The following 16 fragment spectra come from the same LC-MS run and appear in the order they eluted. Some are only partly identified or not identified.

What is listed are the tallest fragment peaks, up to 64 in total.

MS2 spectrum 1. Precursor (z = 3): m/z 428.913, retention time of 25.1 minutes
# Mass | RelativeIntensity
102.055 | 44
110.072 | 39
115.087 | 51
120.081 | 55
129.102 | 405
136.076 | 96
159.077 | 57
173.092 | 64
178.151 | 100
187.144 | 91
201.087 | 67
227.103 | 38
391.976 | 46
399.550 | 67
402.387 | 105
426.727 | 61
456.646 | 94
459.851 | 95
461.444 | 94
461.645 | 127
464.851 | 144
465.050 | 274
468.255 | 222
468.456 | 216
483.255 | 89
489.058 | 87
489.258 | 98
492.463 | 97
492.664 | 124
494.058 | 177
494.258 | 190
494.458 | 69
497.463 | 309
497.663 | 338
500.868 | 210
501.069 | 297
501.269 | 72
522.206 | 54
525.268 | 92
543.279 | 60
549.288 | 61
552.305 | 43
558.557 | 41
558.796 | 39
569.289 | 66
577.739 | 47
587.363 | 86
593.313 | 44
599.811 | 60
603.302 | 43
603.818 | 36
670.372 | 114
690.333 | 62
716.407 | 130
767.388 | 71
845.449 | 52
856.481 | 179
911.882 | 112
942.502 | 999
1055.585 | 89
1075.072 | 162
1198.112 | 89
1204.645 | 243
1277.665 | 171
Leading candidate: KTIPEEQVRGK
Probability: 99%
Close rivals: -
Monoisotopic mass: 1283.7197 Da
Backbone bonds with an ion: 5 of 10
Protein's organism: Homo sapiens
Order not shown by the fragments: K1-T2, Q7-K11
Labelled peaks: y5+ = 587.363, y6+ = 716.407, y7+ = 845.449, y8+ = 942.502, y9+ = 1055.585, y1-H2O+ = 129.102, b5-NH3+ = 552.305, immonium E = 102.055

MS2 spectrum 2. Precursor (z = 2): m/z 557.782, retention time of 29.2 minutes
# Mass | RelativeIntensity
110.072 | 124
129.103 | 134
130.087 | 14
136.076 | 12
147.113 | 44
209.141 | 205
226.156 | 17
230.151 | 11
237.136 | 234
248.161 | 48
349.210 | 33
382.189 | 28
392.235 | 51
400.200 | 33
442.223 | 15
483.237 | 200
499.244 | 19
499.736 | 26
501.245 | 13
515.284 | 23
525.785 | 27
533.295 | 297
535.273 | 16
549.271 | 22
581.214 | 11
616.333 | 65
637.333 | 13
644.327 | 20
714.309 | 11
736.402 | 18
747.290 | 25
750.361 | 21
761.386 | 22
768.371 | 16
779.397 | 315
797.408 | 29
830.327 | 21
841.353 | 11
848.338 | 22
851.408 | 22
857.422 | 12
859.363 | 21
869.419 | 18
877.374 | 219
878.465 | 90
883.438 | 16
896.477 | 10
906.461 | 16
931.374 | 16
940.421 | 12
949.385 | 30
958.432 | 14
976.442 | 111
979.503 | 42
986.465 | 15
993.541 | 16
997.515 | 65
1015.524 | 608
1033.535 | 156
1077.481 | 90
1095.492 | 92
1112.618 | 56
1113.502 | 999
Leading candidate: KEIEHVM[Oxidation]NV
Probability: 90%
Close rivals: -
Monoisotopic mass: 1113.5488 Da
Backbone bonds with an ion: 6 of 8
Protein's organism: Homo sapiens
Order not shown by the fragments: I3-H5
Labelled peaks: y7+ = 857.422, y8+ = 986.465, b5+ = 637.333, b6+ = 736.402, b7+ = 883.438, b7++ = 442.223, b8++ = 499.244, a2+ = 230.151, precursor-CH4SO++ = 525.785, precursor-NH3++ = 549.271, immonium H = 110.072

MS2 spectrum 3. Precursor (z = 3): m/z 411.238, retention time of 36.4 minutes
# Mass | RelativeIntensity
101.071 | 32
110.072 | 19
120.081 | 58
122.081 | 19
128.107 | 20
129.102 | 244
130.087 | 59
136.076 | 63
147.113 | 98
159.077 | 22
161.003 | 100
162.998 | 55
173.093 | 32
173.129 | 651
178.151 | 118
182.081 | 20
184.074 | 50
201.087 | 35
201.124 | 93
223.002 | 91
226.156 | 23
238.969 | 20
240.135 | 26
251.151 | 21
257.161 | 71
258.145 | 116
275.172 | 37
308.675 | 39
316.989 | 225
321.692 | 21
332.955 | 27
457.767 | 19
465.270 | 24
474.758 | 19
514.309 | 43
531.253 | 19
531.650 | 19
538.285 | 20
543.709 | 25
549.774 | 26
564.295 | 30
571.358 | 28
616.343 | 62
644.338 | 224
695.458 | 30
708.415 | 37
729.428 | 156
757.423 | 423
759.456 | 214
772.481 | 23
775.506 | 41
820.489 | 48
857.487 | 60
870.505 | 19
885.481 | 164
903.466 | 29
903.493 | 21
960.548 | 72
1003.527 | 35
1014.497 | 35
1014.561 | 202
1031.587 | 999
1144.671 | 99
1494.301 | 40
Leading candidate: SLAERSSLLQK
Probability: 99%
Close rivals: -
Monoisotopic mass: 1230.6932 Da
Backbone bonds with an ion: 6 of 10
Protein's organism: Homo sapiens
Order not shown by the fragments: E4-S6, S7-L9
Labelled peaks: y1+ = 147.113, y2+ = 275.172, y8+ = 960.548, y9+ = 1031.587, y10+ = 1144.671, b2+ = 201.124, b6+ = 644.338, y1-H2O+ = 129.102, y1-NH3+ = 130.087, y2-H2O+ = 257.161, y2-NH3+ = 258.145, y9-NH3+ = 1014.561, a2+ = 173.129, a6+ = 616.343, int AE-CO = 173.093, int AE = 201.087, immonium Q = 101.071

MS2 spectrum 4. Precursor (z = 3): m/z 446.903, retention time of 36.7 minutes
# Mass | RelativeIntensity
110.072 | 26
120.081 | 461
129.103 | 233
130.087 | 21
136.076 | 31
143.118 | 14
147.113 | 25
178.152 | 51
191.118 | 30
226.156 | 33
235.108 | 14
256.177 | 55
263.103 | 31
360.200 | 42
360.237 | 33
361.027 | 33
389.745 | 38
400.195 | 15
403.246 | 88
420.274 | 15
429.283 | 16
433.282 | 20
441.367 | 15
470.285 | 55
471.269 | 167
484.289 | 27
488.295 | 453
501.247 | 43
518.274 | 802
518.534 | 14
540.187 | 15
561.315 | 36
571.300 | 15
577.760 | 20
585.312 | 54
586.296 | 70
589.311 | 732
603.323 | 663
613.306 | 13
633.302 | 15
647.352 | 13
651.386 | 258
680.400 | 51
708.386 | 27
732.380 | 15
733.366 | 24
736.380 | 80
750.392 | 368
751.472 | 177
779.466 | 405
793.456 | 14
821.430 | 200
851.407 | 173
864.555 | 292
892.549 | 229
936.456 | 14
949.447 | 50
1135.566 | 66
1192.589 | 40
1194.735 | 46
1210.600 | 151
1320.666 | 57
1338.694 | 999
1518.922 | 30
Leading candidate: RVFDAFDQRGK
Probability: 99%
Close rivals: -
Monoisotopic mass: 1337.6840 Da
Backbone bonds with an ion: 9 of 10
Protein's organism: Homo sapiens
Order not shown by the fragments: R1-V2
Labelled peaks: y1+ = 147.113, y3+ = 360.237, y4+ = 488.295, y5+ = 603.323, y6+ = 750.392, y7+ = 821.430, y8+ = 936.456, b2+ = 256.177, b3+ = 403.246, b4+ = 518.274, b5+ = 589.311, b6+ = 736.380, b7+ = 851.407, b9+ = 1135.566, b10+ = 1192.589, y1-H2O+ = 129.103, y1-NH3+ = 130.087, y4-H2O+ = 470.285, y4-NH3+ = 471.269, y5-H2O+ = 585.312, y5-NH3+ = 586.296, y6-H2O+ = 732.380, y6-NH3+ = 733.366, b2-NH3++ = 120.081, b4-NH3+ = 501.247, b5-H2O+ = 571.300, a5+ = 561.315, a6+ = 708.386, precursor+ = 1338.694, int FD-CO = 235.108, int FD = 263.103, int DQR = 400.195

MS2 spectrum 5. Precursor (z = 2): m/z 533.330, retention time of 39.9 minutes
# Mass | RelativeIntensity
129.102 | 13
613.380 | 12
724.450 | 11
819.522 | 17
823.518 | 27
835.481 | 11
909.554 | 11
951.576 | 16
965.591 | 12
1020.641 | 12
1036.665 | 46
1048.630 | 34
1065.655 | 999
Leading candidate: RLLPPVGTGR
Probability: 60%
Close rivals: -
Labelled peaks: y9+ = 909.554, precursor+ = 1065.655

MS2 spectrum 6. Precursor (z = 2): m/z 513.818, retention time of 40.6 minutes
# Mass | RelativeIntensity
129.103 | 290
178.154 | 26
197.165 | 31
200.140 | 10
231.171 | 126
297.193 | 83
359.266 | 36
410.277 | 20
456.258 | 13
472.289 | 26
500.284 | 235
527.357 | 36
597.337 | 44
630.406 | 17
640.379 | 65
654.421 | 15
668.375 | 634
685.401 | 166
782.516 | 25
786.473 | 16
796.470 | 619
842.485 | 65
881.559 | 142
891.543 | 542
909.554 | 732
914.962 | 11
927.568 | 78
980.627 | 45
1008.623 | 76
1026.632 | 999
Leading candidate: RETIPAKLV
Probability: 99%
Close rivals: -
Monoisotopic mass: 1025.6233 Da
Backbone bonds with an ion: 5 of 8
Protein's organism: Homo sapiens
Order not shown by the fragments: R1-I4
Labelled peaks: y2+ = 231.171, y3+ = 359.266, y5+ = 527.357, b4+ = 500.284, b5+ = 597.337, b6+ = 668.375, b7+ = 796.470, b8+ = 909.554, b8-H2O+ = 891.543, a4+ = 472.289, a6+ = 640.379, a8+ = 881.559, precursor+ = 1026.632, int AK = 200.140, int PAK = 297.193, int IPAK = 410.277

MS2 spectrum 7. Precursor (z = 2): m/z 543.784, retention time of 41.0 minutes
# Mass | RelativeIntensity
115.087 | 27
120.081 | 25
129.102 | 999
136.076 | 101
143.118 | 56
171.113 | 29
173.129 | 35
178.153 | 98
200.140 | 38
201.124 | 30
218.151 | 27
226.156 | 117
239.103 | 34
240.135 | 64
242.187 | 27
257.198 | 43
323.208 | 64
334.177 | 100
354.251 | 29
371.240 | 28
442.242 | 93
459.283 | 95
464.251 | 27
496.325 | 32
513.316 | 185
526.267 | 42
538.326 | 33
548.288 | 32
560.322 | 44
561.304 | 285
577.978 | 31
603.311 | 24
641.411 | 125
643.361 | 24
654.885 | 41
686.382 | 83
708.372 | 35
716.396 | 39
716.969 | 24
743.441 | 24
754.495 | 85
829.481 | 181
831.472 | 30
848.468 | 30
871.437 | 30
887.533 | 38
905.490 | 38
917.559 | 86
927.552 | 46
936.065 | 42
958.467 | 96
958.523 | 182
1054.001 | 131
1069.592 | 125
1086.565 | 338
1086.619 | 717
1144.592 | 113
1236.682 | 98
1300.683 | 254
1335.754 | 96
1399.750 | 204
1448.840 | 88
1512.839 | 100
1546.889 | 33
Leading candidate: KSYFPPKGY
Probability: 90%
Close rivals: -
Monoisotopic mass: 1085.5546 Da
Backbone bonds with an ion: 7 of 8
Order not shown by the fragments: P6-K7
Labelled peaks: y2+ = 239.103, y4+ = 464.251, y5+ = 561.304, y6+ = 708.372, y7+ = 871.437, y8+ = 958.467, b4+ = 526.267, b7+ = 848.468, b8+ = 905.490, precursor+ = 1086.565, immonium F = 120.081, immonium Y = 136.076

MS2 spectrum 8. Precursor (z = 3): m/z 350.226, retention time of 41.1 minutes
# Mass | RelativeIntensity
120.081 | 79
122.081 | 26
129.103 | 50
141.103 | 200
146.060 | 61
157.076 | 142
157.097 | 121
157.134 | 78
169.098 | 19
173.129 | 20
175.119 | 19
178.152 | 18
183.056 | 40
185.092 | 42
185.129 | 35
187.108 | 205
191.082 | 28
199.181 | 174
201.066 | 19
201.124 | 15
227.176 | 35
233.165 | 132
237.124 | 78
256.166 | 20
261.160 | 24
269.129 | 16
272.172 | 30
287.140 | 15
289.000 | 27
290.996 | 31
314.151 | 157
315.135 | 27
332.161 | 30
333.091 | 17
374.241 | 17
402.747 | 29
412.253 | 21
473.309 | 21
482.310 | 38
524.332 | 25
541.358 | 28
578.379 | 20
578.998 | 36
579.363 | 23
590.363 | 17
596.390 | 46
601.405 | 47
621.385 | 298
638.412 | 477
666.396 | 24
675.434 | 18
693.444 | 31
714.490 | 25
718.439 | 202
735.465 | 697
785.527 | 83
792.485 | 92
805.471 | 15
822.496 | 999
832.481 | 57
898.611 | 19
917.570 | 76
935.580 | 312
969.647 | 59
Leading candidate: LLSPPLRPR
Probability: 99%
Close rivals: -
Monoisotopic mass: 1047.6553 Da
Backbone bonds with an ion: 7 of 8
Protein's organism: Homo sapiens
Order not shown by the fragments: L6-R7
Labelled peaks: y1+ = 175.119, y2+ = 272.172, y4+ = 541.358, y5+ = 638.412, y6+ = 735.465, y7+ = 822.496, y8+ = 935.580, b2+ = 227.176, y4-NH3+ = 524.332, y6-NH3+ = 718.439, y7-NH3+ = 805.471, y7-H2O++ = 402.747, y8-H2O+ = 917.570, a2+ = 199.181, int SP-CO = 157.097, int LS-CO = 173.129, int SP = 185.092, int LS = 201.124

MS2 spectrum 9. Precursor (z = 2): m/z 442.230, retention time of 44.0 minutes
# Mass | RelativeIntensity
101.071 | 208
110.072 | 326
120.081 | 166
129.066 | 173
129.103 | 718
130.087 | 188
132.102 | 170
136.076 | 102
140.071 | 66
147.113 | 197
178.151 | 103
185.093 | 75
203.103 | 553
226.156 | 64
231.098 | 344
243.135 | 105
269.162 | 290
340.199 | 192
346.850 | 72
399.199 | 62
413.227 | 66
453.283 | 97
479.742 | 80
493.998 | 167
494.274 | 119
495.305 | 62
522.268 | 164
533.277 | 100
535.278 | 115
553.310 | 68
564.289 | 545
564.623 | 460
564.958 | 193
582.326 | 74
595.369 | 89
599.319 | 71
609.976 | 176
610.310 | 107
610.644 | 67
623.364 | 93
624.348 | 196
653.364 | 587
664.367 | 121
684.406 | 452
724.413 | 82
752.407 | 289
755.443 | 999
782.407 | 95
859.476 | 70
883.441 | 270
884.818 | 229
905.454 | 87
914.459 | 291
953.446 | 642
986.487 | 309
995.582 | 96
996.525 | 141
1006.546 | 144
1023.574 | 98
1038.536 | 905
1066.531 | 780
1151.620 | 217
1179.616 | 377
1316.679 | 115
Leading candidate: TEAEIAHI
Probability: 99%
Close rivals: -
Monoisotopic mass: 882.4447 Da
Backbone bonds with an ion: 7 of 7
Protein's organism: Homo sapiens
Order not shown by the fragments: none
Labelled peaks: y1+ = 132.102, y2+ = 269.162, y3+ = 340.199, y4+ = 453.283, y5+ = 582.326, y6+ = 653.364, y7+ = 782.407, b2+ = 231.098, a2+ = 203.103, immonium H = 110.072

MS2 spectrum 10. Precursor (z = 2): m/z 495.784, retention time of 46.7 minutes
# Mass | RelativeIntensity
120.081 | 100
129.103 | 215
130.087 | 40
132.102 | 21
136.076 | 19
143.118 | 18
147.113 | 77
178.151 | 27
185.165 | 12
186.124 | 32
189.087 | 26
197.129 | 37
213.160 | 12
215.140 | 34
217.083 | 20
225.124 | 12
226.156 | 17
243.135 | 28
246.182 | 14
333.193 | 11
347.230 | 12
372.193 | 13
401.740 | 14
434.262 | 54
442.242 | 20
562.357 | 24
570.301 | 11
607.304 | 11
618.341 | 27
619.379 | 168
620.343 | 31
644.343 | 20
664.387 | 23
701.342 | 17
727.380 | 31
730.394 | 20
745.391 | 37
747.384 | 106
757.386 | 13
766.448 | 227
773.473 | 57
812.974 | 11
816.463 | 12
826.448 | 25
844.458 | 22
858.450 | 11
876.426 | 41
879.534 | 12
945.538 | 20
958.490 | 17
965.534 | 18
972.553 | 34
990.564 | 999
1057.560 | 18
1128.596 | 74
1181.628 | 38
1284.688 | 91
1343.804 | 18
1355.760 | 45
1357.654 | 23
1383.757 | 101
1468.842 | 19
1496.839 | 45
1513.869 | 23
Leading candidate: [Gln->pyro-Glu]-QLFGKSTVK
Probability: 99%
Close rivals: -
Monoisotopic mass: 989.5546 Da
Backbone bonds with an ion: 8 of 8
Protein's organism: Homo sapiens
Order not shown by the fragments: none
Labelled peaks: y1+ = 147.113, y2+ = 246.182, y3+ = 347.230, y4+ = 434.262, y5+ = 562.357, y6+ = 619.379, y7+ = 766.448, y8+ = 879.534, b2+ = 225.124, b3+ = 372.193, b6+ = 644.343, b7+ = 745.391, b8+ = 844.458, y1-H2O+ = 129.103, y1-NH3+ = 130.087, b7-H2O+ = 727.380, b8-H2O+ = 826.448, a2+ = 197.129, a8+ = 816.463, precursor+ = 990.564, int FGK = 333.193, immonium F = 120.081

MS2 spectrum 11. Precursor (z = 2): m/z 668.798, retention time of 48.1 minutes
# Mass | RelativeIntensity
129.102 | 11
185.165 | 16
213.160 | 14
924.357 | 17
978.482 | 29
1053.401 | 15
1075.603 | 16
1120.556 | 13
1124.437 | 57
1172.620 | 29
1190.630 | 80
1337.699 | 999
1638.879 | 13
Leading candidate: VLAEDEEMNRM
Probability: 90%
Close rivals: -
Monoisotopic mass: 1335.5799 Da
Backbone bonds with an ion: 3 of 10
Order not shown by the fragments: V1-L2, D5-M11
Labelled peaks: y7+ = 924.357, y8+ = 1053.401, y9+ = 1124.437, b2+ = 213.160, a2+ = 185.165

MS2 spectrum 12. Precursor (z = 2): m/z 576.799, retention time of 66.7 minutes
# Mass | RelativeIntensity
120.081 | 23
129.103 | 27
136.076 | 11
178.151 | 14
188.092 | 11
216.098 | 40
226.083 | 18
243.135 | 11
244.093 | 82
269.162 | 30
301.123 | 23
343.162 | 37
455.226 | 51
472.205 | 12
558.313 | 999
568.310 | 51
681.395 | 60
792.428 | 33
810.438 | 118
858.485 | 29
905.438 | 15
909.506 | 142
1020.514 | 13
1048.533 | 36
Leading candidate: NEVELLGEHL
Probability: 99%
Close rivals: -
Monoisotopic mass: 1151.5823 Da
Backbone bonds with an ion: 6 of 9
Protein's organism: Homo sapiens
Order not shown by the fragments: N1-E2, G7-E8, H9-L10
Labelled peaks: y2+ = 269.162, y4+ = 455.226, y5+ = 568.310, y6+ = 681.395, y7+ = 810.438, y8+ = 909.506, b2+ = 244.093, b3+ = 343.162, b4+ = 472.205, y7-H2O+ = 792.428, b2-H2O+ = 226.083, a2+ = 216.098

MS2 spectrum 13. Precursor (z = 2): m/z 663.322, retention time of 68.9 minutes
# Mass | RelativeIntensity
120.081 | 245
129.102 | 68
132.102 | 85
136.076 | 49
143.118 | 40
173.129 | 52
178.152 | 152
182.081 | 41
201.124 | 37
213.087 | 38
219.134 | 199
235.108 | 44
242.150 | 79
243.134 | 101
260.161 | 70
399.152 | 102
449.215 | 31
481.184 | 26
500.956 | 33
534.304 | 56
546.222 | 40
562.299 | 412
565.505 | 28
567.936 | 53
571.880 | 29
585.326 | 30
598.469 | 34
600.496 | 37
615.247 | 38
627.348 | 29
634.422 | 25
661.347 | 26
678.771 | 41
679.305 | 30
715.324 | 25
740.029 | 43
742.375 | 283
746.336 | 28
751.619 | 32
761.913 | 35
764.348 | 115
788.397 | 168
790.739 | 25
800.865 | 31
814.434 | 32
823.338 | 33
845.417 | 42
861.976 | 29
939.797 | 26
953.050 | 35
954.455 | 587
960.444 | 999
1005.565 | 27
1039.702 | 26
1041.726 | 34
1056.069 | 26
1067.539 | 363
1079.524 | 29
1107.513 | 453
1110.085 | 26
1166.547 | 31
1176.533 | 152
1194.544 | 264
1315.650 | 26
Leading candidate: REYLPEGDFSI
Probability: 99%
Close rivals: -
Monoisotopic mass: 1324.6299 Da
Backbone bonds with an ion: 7 of 10
Protein's organism: Homo sapiens
Order not shown by the fragments: R1-Y3, P5-E6
Labelled peaks: y1+ = 132.102, y2+ = 219.134, y7+ = 764.348, b3+ = 449.215, b4+ = 562.299, b6+ = 788.397, b7+ = 845.417, b8+ = 960.444, b9+ = 1107.513, b10+ = 1194.544, y2-H2O+ = 201.124, y7-H2O+ = 746.336, b10-H2O+ = 1176.533, a4+ = 534.304, a9+ = 1079.524, a10+ = 1166.547, int FS = 235.108, int PEGD = 399.152, int PEGDF = 546.222, immonium F = 120.081, immonium Y = 136.076

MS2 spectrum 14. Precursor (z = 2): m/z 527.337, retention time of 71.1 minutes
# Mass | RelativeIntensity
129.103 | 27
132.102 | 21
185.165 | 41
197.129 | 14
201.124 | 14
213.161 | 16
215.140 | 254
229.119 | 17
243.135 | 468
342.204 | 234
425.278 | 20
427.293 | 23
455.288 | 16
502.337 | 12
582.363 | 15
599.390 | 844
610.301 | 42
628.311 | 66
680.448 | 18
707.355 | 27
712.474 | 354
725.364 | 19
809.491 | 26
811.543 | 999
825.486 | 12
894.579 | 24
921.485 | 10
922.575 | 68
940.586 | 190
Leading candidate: LEVIPRTLI
Probability: 99%
Close rivals: -
Monoisotopic mass: 1052.6594 Da
Backbone bonds with an ion: 7 of 8
Protein's organism: Homo sapiens
Order not shown by the fragments: R6-T7
Labelled peaks: y1+ = 132.102, y4+ = 502.337, y5+ = 599.390, y6+ = 712.474, y7+ = 811.543, y8+ = 940.586, b2+ = 243.135, b3+ = 342.204, b4+ = 455.288, b7+ = 809.491, b8+ = 922.575, y5-NH3+ = 582.363, a2+ = 215.140, a4+ = 427.293, a8+ = 894.579, int VI-CO = 185.165, int EV-CO = 201.124, int VI = 213.161, int EV = 229.119

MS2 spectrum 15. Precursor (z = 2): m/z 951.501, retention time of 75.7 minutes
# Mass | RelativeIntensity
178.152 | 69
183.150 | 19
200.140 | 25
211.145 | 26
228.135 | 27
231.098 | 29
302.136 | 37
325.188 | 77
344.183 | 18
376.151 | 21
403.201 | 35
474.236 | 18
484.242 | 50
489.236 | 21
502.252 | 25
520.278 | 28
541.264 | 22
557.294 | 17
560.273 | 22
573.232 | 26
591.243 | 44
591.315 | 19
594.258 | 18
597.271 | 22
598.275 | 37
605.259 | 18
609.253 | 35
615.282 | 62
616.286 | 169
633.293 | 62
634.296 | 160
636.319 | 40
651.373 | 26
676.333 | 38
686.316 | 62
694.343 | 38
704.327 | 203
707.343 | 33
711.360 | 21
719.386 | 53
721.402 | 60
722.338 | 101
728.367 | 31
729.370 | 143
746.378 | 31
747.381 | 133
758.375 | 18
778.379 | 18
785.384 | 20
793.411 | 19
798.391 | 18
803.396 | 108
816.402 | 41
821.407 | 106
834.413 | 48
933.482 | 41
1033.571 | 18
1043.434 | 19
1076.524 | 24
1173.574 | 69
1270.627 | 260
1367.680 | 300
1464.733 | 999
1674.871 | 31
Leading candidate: NLPLPPPPPPRGGDLMAY
Probability: 90%
Close rivals: -
Monoisotopic mass: 1900.9869 Da
Backbone bonds with an ion: 7 of 17
Protein's organism: Homo sapiens
Order not shown by the fragments: N1-L2, P9-Y18
Labelled peaks: y10+ = 1076.524, y11+ = 1173.574, y12+ = 1270.627, y13+ = 1367.680, y14+ = 1464.733, y16+ = 1674.871, b2+ = 228.135, b3+ = 325.188, y5-H2O+ = 594.258, a2+ = 200.140, int LP-CO = 183.150, int LP = 211.145

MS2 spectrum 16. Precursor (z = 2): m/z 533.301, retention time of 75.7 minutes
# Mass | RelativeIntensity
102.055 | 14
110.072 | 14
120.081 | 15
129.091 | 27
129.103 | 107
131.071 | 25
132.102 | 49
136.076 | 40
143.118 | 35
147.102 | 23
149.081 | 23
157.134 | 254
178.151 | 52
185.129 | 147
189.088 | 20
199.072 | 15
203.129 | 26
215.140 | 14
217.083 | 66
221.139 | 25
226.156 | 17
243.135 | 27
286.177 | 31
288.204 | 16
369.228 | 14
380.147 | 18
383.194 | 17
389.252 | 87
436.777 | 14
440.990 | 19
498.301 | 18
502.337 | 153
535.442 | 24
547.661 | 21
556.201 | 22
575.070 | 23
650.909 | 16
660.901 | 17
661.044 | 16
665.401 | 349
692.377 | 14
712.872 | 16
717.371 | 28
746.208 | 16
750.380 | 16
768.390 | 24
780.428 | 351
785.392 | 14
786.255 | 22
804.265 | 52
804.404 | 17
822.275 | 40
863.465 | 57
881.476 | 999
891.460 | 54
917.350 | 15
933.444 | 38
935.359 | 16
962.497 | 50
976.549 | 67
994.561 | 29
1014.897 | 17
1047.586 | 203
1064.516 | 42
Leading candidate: ALTDYITRL
Probability: 99%
Close rivals: -
Monoisotopic mass: 1064.5866 Da
Backbone bonds with an ion: 8 of 8
Protein's organism: Homo sapiens
Order not shown by the fragments: none
Labelled peaks: y1+ = 132.102, y2+ = 288.204, y3+ = 389.252, y4+ = 502.337, y5+ = 665.401, y6+ = 780.428, y7+ = 881.476, y8+ = 994.561, b2+ = 185.129, b3+ = 286.177, y7-H2O+ = 863.465, y8-H2O+ = 976.549, b4-H2O+ = 383.194, a2+ = 157.134, int TD-CO = 189.088, int TD-H2O = 199.072, int LT = 215.140, int TD = 217.083, int TDY = 380.147, immonium Y = 136.076

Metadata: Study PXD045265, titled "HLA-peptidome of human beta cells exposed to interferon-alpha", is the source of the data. Organism of origin: Homo sapiens. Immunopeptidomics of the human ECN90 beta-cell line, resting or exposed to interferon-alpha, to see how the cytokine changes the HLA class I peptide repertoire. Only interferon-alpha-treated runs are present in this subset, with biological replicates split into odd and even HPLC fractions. HLA-I immunoprecipitation with W6/32 antibody, peptides eluted in 10% acetic acid, fractionated by RP-HPLC (odd/even pools), analysed on Ultimate 3000 RSLCnano with Fusion Lumos, C18 column, DDA, label-free. Sample details: strain: ECN90 beta-cell line; material: pancreatic beta cells; treatment: interferon-alpha; fraction: odd HPLC fractions pool. Data were acquired on peptides that had not been treated with a protease.